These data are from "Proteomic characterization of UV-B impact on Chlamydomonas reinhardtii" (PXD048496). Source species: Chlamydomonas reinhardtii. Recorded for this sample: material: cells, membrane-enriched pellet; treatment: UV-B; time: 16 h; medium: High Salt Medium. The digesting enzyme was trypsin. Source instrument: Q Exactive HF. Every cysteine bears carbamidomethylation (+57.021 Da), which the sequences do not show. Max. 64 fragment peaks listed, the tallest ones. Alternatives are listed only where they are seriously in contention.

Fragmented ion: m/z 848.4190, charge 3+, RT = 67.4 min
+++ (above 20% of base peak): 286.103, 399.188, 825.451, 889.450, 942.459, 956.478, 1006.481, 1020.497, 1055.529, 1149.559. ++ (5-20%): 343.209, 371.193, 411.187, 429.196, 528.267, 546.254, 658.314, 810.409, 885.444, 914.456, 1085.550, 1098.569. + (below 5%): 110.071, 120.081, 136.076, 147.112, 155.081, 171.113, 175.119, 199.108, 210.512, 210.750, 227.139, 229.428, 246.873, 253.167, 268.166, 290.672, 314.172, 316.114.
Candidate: (+42.01)-ALSQKEQDIQMMLAAQCHLGTK, very likely, 90%
Calculated monoisotopic mass: 2542.2342 Da
Mass error: +0.4 ppm
Explained intensity: 21%
Backbone bonds with an ion: 7 of 21
Organism: Chlamydomonas reinhardtii
Neutral mass: 2542.235 Da
Order taken from the database: A1-L2, Q4-D8, Q10-M12, L13-A14, A15-T21
Fragment matches:
110.071  imm H
147.112  y1
227.139  b2
314.172  b3
528.267  b9 2+
810.409  b7-NH3
914.456  y8
942.459  b8
1055.529  b9
1098.569  y10